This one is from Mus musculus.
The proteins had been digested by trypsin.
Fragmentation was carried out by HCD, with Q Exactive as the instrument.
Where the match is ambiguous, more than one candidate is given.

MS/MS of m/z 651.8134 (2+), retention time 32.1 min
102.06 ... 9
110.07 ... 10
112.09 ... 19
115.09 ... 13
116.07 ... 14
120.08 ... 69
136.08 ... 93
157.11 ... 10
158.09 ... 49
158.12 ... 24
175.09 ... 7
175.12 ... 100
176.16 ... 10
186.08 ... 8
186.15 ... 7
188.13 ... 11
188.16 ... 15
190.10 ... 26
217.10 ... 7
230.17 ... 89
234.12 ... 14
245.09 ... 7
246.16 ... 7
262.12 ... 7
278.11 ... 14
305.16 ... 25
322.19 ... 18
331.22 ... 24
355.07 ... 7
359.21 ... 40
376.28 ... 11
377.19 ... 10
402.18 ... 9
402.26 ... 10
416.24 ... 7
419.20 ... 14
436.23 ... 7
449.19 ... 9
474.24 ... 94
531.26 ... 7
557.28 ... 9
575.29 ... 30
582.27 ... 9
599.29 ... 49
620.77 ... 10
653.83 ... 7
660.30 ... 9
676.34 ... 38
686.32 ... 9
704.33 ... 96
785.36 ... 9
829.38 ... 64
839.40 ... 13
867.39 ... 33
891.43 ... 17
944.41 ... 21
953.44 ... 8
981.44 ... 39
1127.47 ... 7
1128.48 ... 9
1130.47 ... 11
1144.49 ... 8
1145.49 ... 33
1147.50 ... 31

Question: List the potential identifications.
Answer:
1. [TMT6plex]-EN[Deamidated]TEYNFR (confident, 99%)

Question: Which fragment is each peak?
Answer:
- imm. E, 102.06
- imm. R-NH3, 112.09
- imm. F, 120.08
- imm. Y, 136.08
- y_1-H2O, 157.11
- y_1-NH3, 158.09
- y_1, 175.12
- cleaved tag, 230.17
- internal NF-CO, 234.12
- internal NF, 262.12
- internal YN, 278.11
- y_2-NH3, 305.16
- y_2, 322.19
- a_1, 331.22
- b_1, 359.21
- y_3-NH3, 419.20
- y_3, 436.23
- b_2, 474.24
- b_3-H2O, 557.28
- b_3, 575.29
- y_4-NH3, 582.27
- y_4, 599.29
- a_4, 676.34
- b_4-H2O, 686.32
- b_4, 704.33
- y_6, 829.38
- a_5, 839.40
- b_5, 867.39
- y_7, 944.41
- a_6, 953.44
- b_6, 981.44

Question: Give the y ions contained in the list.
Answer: y1, y2, y3, y4, y6 and y7.

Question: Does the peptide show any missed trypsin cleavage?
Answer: Missed cleavages: none.

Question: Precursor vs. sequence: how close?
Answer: The m/z calculates to 651.8118, so the error is +2.4 ppm.